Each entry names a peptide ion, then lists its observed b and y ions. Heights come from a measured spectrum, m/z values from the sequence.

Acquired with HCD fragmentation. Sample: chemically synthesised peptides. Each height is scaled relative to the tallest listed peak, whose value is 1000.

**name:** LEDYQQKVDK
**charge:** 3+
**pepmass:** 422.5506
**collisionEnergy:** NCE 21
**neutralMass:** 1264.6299
# m/e	RA	label
147.1128	35	y1+
243.1339	180	b2+
262.1397	33	y2+
358.1609	21	b3+
361.2082	28	y3+
373.2138	18	y6++
454.7455	143	y7++
489.3031	20	y4+
512.2589	1000	y8++
521.2242	6	b4+
560.2695	19	b9++
576.7802	822	y9++
617.3617	31	y5+
649.2828	3	b5+
745.4203	28	y6+
777.3414	5	b6+
908.4836	6	y7+

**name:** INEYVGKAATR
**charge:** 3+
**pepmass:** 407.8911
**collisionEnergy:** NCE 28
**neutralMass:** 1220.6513
# m/e	RA	label
175.1190	28	y1+
209.6241	3	y4++
228.1343	71	b2+
273.6715	18	y5++
276.1666	25	y2+
302.1823	89	y6++
347.2037	73	y3+
351.7165	128	y7++
357.1768	21	b3+
418.2408	215	y4+
433.2481	244	y8++
497.7694	294	y9++
520.2402	5	b4+
554.7909	1000	y10++
603.3573	465	y6+
702.4257	232	y7+
865.4890	131	y8+

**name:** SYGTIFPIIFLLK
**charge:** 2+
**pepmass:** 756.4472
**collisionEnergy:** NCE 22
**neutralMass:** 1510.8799
# m/e	RA	label
251.1026	198	b2+
409.1718	182	b4+
522.2559	118	b5+
843.5703	464	y7+
990.6387	1000	y8+
1103.7227	243	y9+
1204.7704	76	y10+
1261.7919	324	y11+

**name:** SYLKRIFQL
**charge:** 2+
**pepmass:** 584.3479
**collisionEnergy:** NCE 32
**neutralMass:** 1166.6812
# m/e	RA	label
132.1019	74	y1+
251.1026	687	b2+
260.1605	116	y2+
324.6950	38	b5++
364.1867	55	b3+
402.7581	92	y6++
407.2289	28	y3+
454.7713	39	b7++
459.3002	189	y7++
518.8005	131	b8++
540.8318	129	y8++
648.3828	203	b5+
676.4141	317	y5+
761.4669	122	b6+
804.5090	883	y6+
908.5353	265	b7+
917.5931	1000	y7+
1036.5939	74	b8+

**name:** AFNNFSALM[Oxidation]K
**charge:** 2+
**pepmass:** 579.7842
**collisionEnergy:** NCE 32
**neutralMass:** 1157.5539
# m/e	RA	label
147.1128	183	y1+
219.1128	581	b2+
294.1482	522	y2+
333.1557	139	b3+
356.6885	10	y6++
407.2323	342	y3+
413.7100	16	y7++
447.1987	103	b4+
470.7315	15	y8++
478.2694	336	y4+
544.2657	36	y9++
565.3014	1000	y5+
594.2671	78	b5+
712.3698	610	y6+
826.4128	449	y7+
940.4557	769	y8+
1087.5240	11	y9+

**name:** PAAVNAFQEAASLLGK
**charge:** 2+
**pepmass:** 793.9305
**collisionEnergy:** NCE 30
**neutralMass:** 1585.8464
# m/e	RA	label
147.1128	87	y1+
169.0972	517	b2+
204.1343	405	y2+
240.1343	1000	b3+
317.2183	250	y3+
339.2027	517	b4+
430.3024	114	y4+
453.2456	173	b5+
517.3344	227	y5+
524.2827	276	b6+
588.3715	160	y6+
659.4086	219	y7+
671.3511	103	b7+
788.4512	266	y8+
799.4097	65	b8+
916.5098	380	y9+
928.4523	99	b9+
999.4894	72	b10+
1063.5782	732	y10+
1070.5265	82	b11+
1134.6154	462	y11+
1157.5586	120	b12+
1248.6583	902	y12+
1347.7267	288	y13+
1418.7638	195	y14+
1489.8009	83	y15+

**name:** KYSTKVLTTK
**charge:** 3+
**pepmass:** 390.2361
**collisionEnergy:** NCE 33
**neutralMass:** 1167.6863
# m/e	RA	label
147.1128	767	y1+
175.1077	95	y3++
248.1605	932	y2+
292.1656	110	b2+
345.2314	56	y6++
349.2082	960	y3+
354.2080	32	b6++
379.1976	74	b3+
395.7553	97	y7++
439.2713	231	y8++
462.2922	1000	y4+
480.2453	204	b4+
511.7977	68	b9++
520.8030	184	y9++
561.3607	553	y5+
608.3402	280	b5+
689.4556	168	y6+
707.4086	36	b6+
790.5033	136	y7+
877.5353	170	y8+

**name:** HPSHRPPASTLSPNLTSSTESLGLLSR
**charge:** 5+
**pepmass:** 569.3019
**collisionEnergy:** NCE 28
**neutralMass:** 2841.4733
# m/e	RA	label
175.1190	78	y1+
235.1190	111	b2+
244.6632	32	y4++
262.1510	169	y2+
273.1739	22	y5++
329.7159	38	y6++
375.2350	414	y3+
423.5547	31	b12+++
484.2465	16	b9++
488.3191	170	y4+
493.9199	50	b14+++
531.6146	92	b15+++
534.7703	59	b10++
545.3406	1000	y5+
565.2971	145	b16+++
591.3123	174	b11++
594.3078	22	b17+++
615.3110	24	b5+
625.8329	246	y12++
634.8284	522	b12++
658.4246	93	y6+
683.3547	43	b13++
712.3638	47	b6+
740.3762	529	b14++
745.4567	128	y7+
787.9229	44	y15++
796.9182	155	b15++
847.4421	62	b16++
934.4741	41	b18++
975.5469	31	y9+
1062.5790	40	y10+